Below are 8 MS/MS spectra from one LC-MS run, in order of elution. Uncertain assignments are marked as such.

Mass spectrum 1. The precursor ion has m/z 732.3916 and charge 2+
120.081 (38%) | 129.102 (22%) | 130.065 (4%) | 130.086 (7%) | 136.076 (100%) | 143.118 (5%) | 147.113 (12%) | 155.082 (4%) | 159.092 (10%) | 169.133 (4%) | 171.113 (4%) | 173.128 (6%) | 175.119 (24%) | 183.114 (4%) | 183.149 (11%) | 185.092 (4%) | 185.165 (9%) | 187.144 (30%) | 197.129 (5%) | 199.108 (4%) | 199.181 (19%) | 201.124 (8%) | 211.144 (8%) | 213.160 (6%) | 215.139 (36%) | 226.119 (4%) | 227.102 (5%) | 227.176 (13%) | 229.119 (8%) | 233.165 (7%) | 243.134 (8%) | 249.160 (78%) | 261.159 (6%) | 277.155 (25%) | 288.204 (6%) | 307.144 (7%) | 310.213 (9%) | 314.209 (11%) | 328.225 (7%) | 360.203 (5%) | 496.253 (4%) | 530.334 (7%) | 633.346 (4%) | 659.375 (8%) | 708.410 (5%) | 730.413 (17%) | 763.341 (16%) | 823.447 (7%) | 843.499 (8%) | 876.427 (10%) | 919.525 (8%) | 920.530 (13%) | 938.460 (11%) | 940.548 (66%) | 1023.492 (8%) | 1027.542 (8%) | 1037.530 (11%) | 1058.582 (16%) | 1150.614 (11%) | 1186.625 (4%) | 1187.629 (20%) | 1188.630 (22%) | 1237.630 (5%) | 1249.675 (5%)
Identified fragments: 175.119 y1 +R; 288.204 y2 +L; 530.334 y4 +EI; 659.375 y5 +E; 730.413 y6 +A; 843.499 y7 +L; 940.548 y8 +P; 277.155 b2 +YL; 249.160 a2; 136.076 Imm-Y
Call: YLEDPLAEEILR selected as M+3
Probability correct: 70%
Also possible: YLEDPLAEELLR selected as M+3 25%
These differ only by I and L, which have the same mass.

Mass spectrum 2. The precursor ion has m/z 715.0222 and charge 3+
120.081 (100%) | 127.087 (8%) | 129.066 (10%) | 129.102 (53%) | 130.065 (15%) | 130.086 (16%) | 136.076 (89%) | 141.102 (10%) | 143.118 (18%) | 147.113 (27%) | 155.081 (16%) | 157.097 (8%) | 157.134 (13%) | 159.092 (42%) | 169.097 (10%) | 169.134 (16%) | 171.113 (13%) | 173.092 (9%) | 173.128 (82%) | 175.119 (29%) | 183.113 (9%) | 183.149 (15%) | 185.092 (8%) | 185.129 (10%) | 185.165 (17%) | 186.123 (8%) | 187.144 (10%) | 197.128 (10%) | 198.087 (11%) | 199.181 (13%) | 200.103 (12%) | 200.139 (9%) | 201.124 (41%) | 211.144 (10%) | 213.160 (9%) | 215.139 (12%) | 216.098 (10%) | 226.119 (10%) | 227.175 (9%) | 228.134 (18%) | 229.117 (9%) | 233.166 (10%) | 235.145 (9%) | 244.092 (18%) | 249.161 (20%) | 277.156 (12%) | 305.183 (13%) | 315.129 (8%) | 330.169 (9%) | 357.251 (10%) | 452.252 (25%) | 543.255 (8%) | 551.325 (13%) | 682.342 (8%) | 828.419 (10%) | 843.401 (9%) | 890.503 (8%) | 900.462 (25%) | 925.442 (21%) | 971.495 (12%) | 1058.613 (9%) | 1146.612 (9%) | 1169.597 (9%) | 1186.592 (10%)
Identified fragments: 147.113 y1 +K; 305.183 y3 +GT; 452.252 y4 +F; 551.325 y5 +V; 900.462 y7 +WY; 971.495 y8 +A; 1186.592 y10 +NT; 201.124 b2 +TV; 330.169 b3 +E; 129.102 y1-H2O; 130.086 y1-NH3; 183.113 b2-H2O; 173.128 a2; 155.081 internal TA-H2O; 157.134 internal AL-CO; 173.092 internal TA; 185.129 internal AL; 198.087 internal NT-H2O; 200.103 internal AQ; 200.139 internal LN-CO; 216.098 internal NT; 228.134 internal LN; 229.117 internal VE; 244.092 internal QD; 315.129 internal AQD; 120.081 Imm-F; 136.076 Imm-Y; 159.092 Imm-W
Call: TVEAQDQALNTAWYVFGTK selected as M+1
Probability correct: 99%

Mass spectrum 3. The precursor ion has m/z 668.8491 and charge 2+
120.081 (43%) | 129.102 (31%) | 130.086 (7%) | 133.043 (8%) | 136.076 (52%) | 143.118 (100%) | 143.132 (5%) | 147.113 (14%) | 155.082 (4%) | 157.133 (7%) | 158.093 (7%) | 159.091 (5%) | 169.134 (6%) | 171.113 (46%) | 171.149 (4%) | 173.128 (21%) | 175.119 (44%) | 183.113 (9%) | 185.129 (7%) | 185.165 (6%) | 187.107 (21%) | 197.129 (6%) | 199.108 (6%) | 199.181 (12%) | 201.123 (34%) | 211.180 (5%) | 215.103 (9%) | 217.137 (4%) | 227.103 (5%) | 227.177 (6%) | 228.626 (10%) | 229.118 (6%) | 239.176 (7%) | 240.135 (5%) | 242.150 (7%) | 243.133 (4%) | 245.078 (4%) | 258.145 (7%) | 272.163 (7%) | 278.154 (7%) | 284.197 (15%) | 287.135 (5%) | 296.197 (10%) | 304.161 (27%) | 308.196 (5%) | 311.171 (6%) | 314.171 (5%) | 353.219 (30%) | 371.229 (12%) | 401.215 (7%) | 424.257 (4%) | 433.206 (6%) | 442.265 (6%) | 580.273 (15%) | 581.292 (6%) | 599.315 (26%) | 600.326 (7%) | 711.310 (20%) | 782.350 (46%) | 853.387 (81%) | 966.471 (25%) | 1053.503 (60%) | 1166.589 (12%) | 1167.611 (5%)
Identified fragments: 175.119 y1 +R; 304.161 y2 +E; 433.206 y3 +E; 580.273 y4 +F; 711.310 y5 +M; 782.350 y6 +A; 853.387 y7 +A; 966.471 y8 +L; 1053.503 y9 +S; 1166.589 y10 +L; 171.113 b2 +GI; 284.197 b3 +L; 371.229 b4 +S; 158.093 y1-NH3; 287.135 y2-NH3; 353.219 b4-H2O; 143.118 a2; 157.133 internal LA-CO; 173.128 internal LS-CO; 183.113 internal LS-H2O; 185.129 internal LA; 199.181 internal IL-CO; 201.123 internal LS; 227.177 internal IL; 120.081 Imm-F
Call: GILSLAAMFEER
Probability correct: 75%

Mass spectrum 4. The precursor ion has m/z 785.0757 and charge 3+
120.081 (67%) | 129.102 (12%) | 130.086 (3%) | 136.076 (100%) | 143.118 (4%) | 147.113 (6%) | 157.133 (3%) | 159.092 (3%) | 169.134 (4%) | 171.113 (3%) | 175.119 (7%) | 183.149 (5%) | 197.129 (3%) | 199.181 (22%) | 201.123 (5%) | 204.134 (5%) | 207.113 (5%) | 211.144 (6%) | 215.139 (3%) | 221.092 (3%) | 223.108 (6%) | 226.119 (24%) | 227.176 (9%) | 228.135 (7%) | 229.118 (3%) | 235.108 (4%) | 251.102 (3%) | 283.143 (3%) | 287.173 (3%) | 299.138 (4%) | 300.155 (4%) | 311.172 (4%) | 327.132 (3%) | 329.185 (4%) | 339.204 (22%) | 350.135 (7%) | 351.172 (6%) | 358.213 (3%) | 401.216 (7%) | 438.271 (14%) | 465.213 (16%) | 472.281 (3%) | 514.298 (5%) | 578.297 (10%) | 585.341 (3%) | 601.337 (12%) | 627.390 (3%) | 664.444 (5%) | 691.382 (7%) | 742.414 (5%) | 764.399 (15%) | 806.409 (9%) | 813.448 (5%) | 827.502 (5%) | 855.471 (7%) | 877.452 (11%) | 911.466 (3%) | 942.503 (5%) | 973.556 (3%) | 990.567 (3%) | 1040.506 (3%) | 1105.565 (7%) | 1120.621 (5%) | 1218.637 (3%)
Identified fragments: 147.113 y1 +K; 204.134 y2 +G; 351.172 y3 +M[Oxidation]; 465.213 y4 +N; 578.297 y5 +I; 691.382 y6 +L; 806.409 y7 +D; 877.452 y8 +A; 1040.506 y9 +Y; 227.176 b2 +LL; 664.444 b6; 827.502 b7 +Y; 990.567 b8 +Y; 129.102 y1-H2O; 130.086 y1-NH3; 287.173 y3-CH4SO; 401.216 y4-CH4SO; 514.298 y5-CH4SO; 742.414 y7-CH4SO; 813.448 y8-CH4SO; 199.181 a2; 183.149 internal LP-CO; 201.123 internal DL-CO; 207.113 internal FS-CO; 211.144 internal LP; 223.108 internal SY-CO; 226.119 internal PQ; 228.135 internal IN; 229.118 internal DL; 235.108 internal FS; 251.102 internal SY; 299.138 internal YY-CO; 300.155 internal ADL; 327.132 internal YY; 339.204 internal LPQ; 350.135 internal YAD; 438.271 internal PQIV; 601.337 internal PQIVY; 764.399 internal PQIVYY; 120.081 Imm-F; 136.076 Imm-Y
Call: LLPQIVYYFSSYADLINM[Oxidation]GK selected as M+2
Probability correct: 99%

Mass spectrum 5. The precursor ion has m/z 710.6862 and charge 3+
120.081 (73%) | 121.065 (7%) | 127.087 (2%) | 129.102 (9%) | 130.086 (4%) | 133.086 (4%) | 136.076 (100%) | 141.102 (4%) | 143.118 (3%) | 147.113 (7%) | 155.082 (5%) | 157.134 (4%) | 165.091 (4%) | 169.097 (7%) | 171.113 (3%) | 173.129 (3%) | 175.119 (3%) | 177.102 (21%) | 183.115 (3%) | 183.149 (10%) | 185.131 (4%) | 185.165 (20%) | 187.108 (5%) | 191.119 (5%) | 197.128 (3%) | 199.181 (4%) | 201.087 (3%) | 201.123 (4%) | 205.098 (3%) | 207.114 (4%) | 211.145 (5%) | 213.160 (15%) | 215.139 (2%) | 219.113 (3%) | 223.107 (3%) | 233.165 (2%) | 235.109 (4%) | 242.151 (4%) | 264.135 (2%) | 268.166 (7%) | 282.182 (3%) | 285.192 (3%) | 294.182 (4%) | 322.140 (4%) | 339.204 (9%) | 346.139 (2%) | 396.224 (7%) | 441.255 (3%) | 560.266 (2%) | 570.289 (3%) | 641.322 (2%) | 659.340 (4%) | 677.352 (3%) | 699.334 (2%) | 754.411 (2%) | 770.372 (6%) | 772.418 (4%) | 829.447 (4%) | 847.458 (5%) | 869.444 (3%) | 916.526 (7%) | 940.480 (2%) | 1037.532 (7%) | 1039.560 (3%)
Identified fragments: none made
Call: unknown

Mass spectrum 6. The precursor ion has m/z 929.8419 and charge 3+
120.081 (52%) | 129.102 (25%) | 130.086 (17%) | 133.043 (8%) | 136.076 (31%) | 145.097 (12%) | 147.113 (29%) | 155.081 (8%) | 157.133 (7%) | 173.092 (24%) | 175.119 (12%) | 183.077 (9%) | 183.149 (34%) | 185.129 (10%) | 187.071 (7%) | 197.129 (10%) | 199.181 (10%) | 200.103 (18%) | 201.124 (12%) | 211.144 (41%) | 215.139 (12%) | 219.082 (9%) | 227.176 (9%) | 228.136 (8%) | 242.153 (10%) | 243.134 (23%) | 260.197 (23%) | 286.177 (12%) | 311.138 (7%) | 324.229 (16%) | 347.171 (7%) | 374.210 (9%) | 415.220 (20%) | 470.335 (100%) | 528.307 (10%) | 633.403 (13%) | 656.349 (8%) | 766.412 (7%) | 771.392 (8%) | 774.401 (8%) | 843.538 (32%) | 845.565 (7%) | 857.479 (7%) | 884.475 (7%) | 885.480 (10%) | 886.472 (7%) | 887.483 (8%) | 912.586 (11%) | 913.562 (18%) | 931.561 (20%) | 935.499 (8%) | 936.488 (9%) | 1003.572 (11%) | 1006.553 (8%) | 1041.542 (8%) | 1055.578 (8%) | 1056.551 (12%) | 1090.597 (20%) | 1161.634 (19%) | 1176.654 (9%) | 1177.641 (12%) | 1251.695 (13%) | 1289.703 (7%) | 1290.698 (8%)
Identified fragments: 147.113 y1 +K; 260.197 y2 +L; 470.335 y4 +PL; 633.403 y5 +Y; 843.538 y7 +PL; 1003.572 y8 +C[Carbamidomethyl]; 1090.597 y9 +S; 1161.634 y10 +A; 1289.703 y11 +Q; 173.092 b2 +TA; 286.177 b3 +L; 415.220 b4 +E; 528.307 b5 +I; 771.392 b7 +QD; 884.475 b8 +I; 129.102 y1-H2O; 130.086 y1-NH3; 1177.641 y21-NH3 2+; 155.081 b2-H2O; 145.097 a2; 157.133 internal AL-CO; 183.149 internal PL-CO; 185.129 internal AL; 199.181 internal LI-CO; 200.103 internal AQ; 201.124 internal SL; 211.144 internal PL; 215.139 internal LE-CO; 227.176 internal LI; 242.153 internal IQ; 243.134 internal LE; 324.229 internal PLL; 374.210 internal PLY; 133.043 Imm-C(cam); 136.076 Imm-Y; 885.480 b8 M+1; 1290.698 y11 M+1
Call: TALEIQDIVSLIEAQASC[Carbamidomethyl]PLYPLLK selected as M+2
Probability correct: 99%

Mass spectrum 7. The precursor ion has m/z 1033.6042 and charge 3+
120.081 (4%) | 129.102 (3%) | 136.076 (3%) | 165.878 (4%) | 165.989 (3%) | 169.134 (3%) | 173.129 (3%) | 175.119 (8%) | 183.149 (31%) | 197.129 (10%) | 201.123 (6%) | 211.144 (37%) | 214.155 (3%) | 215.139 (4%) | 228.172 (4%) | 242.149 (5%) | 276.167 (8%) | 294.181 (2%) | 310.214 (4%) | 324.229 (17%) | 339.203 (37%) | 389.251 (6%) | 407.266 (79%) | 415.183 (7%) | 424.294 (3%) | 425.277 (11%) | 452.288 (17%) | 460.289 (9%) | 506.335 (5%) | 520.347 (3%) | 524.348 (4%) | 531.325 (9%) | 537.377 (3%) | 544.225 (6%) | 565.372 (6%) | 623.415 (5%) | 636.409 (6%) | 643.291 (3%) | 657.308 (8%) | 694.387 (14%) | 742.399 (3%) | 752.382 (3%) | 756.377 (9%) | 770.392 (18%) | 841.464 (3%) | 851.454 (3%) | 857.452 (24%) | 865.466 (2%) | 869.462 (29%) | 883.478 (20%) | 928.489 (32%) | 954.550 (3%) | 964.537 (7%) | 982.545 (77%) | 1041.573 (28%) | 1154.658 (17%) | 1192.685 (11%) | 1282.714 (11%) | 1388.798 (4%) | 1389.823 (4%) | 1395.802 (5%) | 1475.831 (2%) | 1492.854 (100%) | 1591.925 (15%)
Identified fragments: 175.119 y1 +R; 276.167 y2 +T; 389.251 y3 +I; 460.289 y4 +A; 531.325 y5 +A; 694.387 y6 +Y; 857.452 y7 +Y; 928.489 y8 +A; 1041.573 y9 +L; 1154.658 y10 +L; 1282.714 y11 +Q; 1395.802 y12 +L; 1492.854 y13 +P; 1591.925 y14 +V; 197.129 b2 +VP; 643.291 b6; 756.377 b7 +L; 869.462 b8 +L; 982.545 b9 +I; 1192.685 b11 +PL; 1475.831 y13-NH3; 851.454 b8-H2O; 964.537 b9-H2O; 1388.798 b13-H2O; 169.134 a2; 841.464 a8; 954.550 a9; 173.129 internal TV-CO; 183.149 internal IP-CO; 201.123 internal TV; 211.144 internal IP; 214.155 internal LQ-CO; 215.139 internal LT; 242.149 internal LQ; 310.214 internal VPL; 324.229 internal LIP; 339.203 internal PLQ; 415.183 internal PTTD; 425.277 internal PLLT; 452.288 internal PLQL; 524.348 internal PLLTV; 544.225 internal PTTDE; 565.372 internal PLQLL; 623.415 internal PLLTVV; 636.409 internal PLQLLA; 657.308 internal PTTDEL; 136.076 Imm-Y
Call: VPTTDELLIPLLTVVPLQLLAYYAAITR selected as M+2
Probability correct: 99%

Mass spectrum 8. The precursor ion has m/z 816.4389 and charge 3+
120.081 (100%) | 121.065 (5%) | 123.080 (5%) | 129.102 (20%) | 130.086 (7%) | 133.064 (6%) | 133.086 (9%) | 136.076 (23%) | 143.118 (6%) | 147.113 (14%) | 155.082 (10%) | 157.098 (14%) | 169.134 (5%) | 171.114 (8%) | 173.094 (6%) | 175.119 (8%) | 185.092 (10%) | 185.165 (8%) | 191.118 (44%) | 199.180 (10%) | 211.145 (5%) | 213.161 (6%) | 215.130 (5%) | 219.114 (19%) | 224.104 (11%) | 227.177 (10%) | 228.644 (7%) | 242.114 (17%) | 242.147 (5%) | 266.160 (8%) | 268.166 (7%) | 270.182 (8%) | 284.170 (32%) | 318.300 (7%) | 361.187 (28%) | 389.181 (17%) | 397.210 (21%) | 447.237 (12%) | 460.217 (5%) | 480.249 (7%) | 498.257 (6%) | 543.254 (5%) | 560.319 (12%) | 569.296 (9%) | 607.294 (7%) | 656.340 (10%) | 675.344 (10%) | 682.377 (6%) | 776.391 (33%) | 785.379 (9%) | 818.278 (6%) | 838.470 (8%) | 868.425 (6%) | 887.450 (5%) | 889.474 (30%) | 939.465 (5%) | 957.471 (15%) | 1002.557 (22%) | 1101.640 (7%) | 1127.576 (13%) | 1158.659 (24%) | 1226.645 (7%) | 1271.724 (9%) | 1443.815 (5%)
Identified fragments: 147.113 y1 +K; 284.170 y2 +H; 447.237 y3 +Y; 560.319 y4 +L; 675.344 y5 +D; 776.391 y6 +T; 889.474 y7 +L; 1002.557 y8 +L; 1101.640 y9 +V; 1158.659 y10 +G; 1271.724 y11 +L; 1443.815 y13 +TA; 219.114 b2 +FA; 460.217 b5 +PSG; 607.294 b6 +F; 129.102 y1-H2O; 130.086 y1-NH3; 266.160 y2-H2O; 191.118 a2; 143.118 internal GL-CO; 155.082 internal PG; 157.098 internal GV; 171.114 internal GL; 185.092 internal PS; 185.165 internal VL-CO; 199.180 internal LL-CO; 213.161 internal VL; 224.104 internal PSG-H2O; 227.177 internal LL; 242.114 internal PSG; 268.166 internal PGL; 270.182 internal LGV; 389.181 internal PSGF; 397.210 internal PGLE; 498.257 internal PGLET; 543.254 internal PSGFPG; 120.081 Imm-F; 136.076 Imm-Y
Call: FAPSGFPGLETALGVLLTDLYHK selected as M+1
Probability correct: 99%

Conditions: enzyme=trypsin. The mass spectrometer used was Q Exactive HF, with HCD as the fragmentation method.